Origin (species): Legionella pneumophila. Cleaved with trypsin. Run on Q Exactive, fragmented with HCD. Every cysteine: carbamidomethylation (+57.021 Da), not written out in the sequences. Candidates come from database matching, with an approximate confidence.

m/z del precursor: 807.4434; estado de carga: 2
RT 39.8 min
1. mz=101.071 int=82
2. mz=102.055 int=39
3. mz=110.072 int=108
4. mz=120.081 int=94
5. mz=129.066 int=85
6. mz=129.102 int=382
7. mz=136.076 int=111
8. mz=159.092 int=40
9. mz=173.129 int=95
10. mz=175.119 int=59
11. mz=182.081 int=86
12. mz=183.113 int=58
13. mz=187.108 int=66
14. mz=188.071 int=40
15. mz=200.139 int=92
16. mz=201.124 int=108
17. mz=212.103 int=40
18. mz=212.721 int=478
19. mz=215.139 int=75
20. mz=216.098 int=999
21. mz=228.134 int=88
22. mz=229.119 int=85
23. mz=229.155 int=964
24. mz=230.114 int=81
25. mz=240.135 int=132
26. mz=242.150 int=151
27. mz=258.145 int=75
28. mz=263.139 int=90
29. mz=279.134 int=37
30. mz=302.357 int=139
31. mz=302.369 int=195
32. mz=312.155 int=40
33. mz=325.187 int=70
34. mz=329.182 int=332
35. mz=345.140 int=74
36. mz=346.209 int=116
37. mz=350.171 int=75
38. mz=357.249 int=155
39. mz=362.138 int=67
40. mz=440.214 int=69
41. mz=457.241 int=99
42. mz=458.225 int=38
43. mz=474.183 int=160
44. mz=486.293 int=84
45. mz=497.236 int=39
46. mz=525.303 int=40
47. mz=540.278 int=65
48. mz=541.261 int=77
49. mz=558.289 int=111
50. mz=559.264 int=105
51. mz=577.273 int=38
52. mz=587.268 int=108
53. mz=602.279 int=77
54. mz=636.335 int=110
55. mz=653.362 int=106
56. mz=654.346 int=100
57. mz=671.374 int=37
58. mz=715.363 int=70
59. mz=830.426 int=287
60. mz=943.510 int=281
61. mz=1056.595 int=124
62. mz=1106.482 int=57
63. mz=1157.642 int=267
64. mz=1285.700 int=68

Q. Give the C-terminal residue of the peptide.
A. Leucine or isoleucine [L/I].

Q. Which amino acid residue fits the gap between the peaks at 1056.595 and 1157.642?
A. Measured gap 101.047 versus residue mass 101.048: a match to threonine (T).

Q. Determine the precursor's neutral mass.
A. 1612.872 Da. Working: subtract the proton mass 1.00728 from the m/z, then multiply by 2.

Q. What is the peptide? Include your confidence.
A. TNLQTILSQEEKPL
Confidence: 0.99

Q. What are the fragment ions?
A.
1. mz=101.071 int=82 [Imm-Q]
2. mz=102.055 int=39 [Imm-E]
3. mz=110.072 int=108 [unknown]
4. mz=120.081 int=94 [unknown]
5. mz=129.066 int=85 [unknown]
6. mz=129.102 int=382 [unknown]
7. mz=136.076 int=111 [unknown]
8. mz=159.092 int=40 [unknown]
9. mz=173.129 int=95 [internal LS-CO]
10. mz=175.119 int=59 [unknown]
11. mz=182.081 int=86 [unknown]
12. mz=183.113 int=58 [internal LS-H2O]
13. mz=187.108 int=66 [unknown]
14. mz=188.071 int=40 [unknown]
15. mz=200.139 int=92 [internal NL-CO]
16. mz=201.124 int=108 [internal LS]
17. mz=212.103 int=40 [internal QT-H2O]
18. mz=212.721 int=478 [unknown]
19. mz=215.139 int=75 [internal TI]
20. mz=216.098 int=999 [b2]
21. mz=228.134 int=88 [internal NL]
22. mz=229.119 int=85 [unknown]
23. mz=229.155 int=964 [y2]
24. mz=230.114 int=81 [internal QT]
25. mz=240.135 int=132 [internal EK-H2O]
26. mz=242.150 int=151 [internal LQ]
27. mz=258.145 int=75 [internal EK]
28. mz=263.139 int=90 [unknown]
29. mz=279.134 int=37 [unknown]
30. mz=302.357 int=139 [unknown]
31. mz=302.369 int=195 [unknown]
32. mz=312.155 int=40 [b3-NH3]
33. mz=325.187 int=70 [unknown]
34. mz=329.182 int=332 [b3]
35. mz=345.140 int=74 [internal SQE]
36. mz=346.209 int=116 [unknown]
37. mz=350.171 int=75 [unknown]
38. mz=357.249 int=155 [y3]
39. mz=362.138 int=67 [unknown]
40. mz=440.214 int=69 [b4-NH3]
41. mz=457.241 int=99 [b4]
42. mz=458.225 int=38 [internal LSQE]
43. mz=474.183 int=160 [internal SQEE]
44. mz=486.293 int=84 [y4]
45. mz=497.236 int=39 [unknown]
46. mz=525.303 int=40 [unknown]
47. mz=540.278 int=65 [b5-H2O]
48. mz=541.261 int=77 [b5-NH3]
49. mz=558.289 int=111 [b5]
50. mz=559.264 int=105 [unknown]
51. mz=577.273 int=38 [unknown]
52. mz=587.268 int=108 [unknown]
53. mz=602.279 int=77 [unknown]
54. mz=636.335 int=110 [unknown]
55. mz=653.362 int=106 [b6-H2O]
56. mz=654.346 int=100 [b6-NH3]
57. mz=671.374 int=37 [b6]
58. mz=715.363 int=70 [unknown]
59. mz=830.426 int=287 [y7]
60. mz=943.510 int=281 [y8]
61. mz=1056.595 int=124 [y9]
62. mz=1106.482 int=57 [unknown]
63. mz=1157.642 int=267 [y10]
64. mz=1285.700 int=68 [y11]

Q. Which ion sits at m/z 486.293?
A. Peak at m/z 486.293, assigned y4: the last 4 residues (EKPL), charge 1+.